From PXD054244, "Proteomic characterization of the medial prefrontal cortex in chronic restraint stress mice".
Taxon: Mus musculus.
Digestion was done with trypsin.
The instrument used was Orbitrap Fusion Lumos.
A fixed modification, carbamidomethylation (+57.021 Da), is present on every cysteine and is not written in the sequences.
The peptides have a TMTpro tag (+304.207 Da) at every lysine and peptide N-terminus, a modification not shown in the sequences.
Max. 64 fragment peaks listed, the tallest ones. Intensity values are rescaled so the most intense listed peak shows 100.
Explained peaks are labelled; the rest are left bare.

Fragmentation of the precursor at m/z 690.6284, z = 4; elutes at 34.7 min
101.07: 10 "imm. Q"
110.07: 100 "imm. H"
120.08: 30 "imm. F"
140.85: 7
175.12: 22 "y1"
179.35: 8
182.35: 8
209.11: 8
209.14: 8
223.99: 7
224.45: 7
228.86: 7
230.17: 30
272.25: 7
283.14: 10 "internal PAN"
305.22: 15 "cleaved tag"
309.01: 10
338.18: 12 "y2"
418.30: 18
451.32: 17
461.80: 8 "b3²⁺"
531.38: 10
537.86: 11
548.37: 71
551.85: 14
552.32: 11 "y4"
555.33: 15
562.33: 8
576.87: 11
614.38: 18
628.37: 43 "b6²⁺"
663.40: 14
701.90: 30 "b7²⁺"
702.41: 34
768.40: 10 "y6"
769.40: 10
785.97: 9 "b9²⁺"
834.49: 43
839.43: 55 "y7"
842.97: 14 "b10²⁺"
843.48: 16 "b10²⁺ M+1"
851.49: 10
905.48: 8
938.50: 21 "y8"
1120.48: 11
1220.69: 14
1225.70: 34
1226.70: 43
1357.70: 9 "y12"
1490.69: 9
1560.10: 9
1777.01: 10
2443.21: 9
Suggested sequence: KGQEGFFPANHVASETLYR
P(correct): 99%
Mods: only the fixed ones
Chemical formula: C113[13C]14H193N29[15N]4O35
Intensity explained: 43%
Bonds covered: 11 of 18
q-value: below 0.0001
Organism: Mus musculus
Observed mass: 2758.484 Da